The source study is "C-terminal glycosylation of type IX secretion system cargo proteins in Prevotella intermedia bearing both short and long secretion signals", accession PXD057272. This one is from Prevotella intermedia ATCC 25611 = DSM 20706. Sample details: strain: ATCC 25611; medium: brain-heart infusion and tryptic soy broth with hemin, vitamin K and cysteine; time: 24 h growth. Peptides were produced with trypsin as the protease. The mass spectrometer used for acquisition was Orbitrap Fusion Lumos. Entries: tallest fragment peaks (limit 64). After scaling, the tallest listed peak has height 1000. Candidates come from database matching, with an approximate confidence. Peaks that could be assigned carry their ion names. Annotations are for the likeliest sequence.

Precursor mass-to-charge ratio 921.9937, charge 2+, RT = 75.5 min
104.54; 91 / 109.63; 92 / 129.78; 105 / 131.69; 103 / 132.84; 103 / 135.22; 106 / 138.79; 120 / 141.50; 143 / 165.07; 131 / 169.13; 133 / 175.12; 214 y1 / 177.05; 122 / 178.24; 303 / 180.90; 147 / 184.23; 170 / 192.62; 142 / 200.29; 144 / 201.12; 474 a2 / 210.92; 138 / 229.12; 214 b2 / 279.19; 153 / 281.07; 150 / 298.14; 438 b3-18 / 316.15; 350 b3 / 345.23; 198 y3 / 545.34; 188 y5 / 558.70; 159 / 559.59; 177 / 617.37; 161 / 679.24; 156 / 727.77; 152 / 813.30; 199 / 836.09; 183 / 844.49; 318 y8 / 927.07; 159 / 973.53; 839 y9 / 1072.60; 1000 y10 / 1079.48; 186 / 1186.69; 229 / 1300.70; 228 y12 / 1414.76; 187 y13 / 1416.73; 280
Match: DLSLNDIVEDIATVVAR
How sure: confident
Mass error: -0.3 ppm
From protein: Pyrophosphate--fructose 6-phosphate 1-phosphotransferase (pfp, A0A2M8TLD3)
Taxon: Prevotella intermedia
Precursor neutral mass: 1841.973 Da